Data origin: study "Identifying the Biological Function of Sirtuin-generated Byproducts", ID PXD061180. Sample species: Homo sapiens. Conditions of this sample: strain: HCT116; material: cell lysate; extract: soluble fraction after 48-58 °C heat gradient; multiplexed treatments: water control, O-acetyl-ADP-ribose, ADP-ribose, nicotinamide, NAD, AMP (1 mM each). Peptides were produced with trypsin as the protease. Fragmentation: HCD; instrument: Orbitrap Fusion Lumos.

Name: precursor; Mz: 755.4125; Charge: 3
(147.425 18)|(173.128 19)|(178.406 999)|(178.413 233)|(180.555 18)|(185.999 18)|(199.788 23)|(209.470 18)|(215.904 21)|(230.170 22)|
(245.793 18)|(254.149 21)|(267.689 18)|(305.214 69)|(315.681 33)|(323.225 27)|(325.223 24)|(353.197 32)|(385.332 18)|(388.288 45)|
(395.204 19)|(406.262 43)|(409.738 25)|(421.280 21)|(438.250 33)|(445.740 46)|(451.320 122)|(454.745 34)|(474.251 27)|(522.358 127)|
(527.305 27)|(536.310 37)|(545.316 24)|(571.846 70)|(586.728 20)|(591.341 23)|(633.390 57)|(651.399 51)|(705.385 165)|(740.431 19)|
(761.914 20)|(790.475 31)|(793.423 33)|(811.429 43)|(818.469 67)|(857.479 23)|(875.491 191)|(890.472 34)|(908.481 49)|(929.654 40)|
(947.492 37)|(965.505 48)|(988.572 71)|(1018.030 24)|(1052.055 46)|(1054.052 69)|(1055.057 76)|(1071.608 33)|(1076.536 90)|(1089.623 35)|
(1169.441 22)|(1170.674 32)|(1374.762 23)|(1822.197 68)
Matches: no peptide assigned
Observed mass: 2263.216 Da